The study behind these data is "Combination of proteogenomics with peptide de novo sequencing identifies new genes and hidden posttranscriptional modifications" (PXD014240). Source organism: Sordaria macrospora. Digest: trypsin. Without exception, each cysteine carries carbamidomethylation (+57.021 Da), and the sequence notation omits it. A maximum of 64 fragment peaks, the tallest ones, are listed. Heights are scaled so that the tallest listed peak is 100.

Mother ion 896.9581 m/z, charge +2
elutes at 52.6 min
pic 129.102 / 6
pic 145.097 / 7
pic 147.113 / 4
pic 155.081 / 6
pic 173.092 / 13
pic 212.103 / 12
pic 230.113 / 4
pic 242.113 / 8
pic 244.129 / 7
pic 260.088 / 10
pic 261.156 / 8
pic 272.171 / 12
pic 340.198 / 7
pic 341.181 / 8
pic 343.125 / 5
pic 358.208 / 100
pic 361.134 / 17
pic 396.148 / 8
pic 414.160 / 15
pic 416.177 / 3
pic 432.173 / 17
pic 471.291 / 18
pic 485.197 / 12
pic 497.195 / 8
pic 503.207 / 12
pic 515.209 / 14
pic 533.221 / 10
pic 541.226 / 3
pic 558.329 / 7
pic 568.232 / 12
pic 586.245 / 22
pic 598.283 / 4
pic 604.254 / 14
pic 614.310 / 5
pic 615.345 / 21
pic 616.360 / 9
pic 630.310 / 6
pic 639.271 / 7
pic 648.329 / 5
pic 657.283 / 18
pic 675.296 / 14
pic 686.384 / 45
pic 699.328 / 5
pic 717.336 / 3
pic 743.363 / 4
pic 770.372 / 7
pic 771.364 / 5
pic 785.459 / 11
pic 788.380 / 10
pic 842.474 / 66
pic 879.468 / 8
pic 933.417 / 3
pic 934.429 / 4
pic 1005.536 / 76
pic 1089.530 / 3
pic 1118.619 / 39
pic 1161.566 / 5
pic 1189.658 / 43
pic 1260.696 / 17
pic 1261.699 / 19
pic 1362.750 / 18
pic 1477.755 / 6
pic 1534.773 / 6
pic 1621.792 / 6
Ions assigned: 129.102 is y1-H2O; 145.097 is a2; 147.113 is y1; 155.081 is b2-H2O; 173.092 is b2; 212.103 is internal-PN; 242.113 is b3-H2O; 244.129 is y2-NH3; 260.088 is internal-SGD; 261.156 is y2; 340.198 is y3-H2O; 341.181 is y3-NH3; 358.208 is y3; 361.134 is internal-TSGD; 414.160 is b5-H2O; 432.173 is b5; 471.291 is y4; 515.209 is b6-H2O; 533.221 is b6; 558.329 is y5; 586.245 is b7-H2O; 604.254 is b7; 615.345 is y6; 657.283 is b8-H2O; 675.296 is b8; 686.384 is y7; 770.372 is b9-H2O; 785.459 is y8; 788.380 is b9; 842.474 is y9; 1005.536 is y10; 1089.530 is b12-H2O; 1118.619 is y11; 1189.658 is y12; 1260.696 is y13; 1261.699 is y13 iso1
Sequence: ATSGDTAALYGVAGSLPNK 0.99
Chemical formula: C77H125N21O28
Error: +0.8 ppm
Explained intensity: 79%
Bond coverage: 15 of 18
Measured neutral mass: 1791.902 Da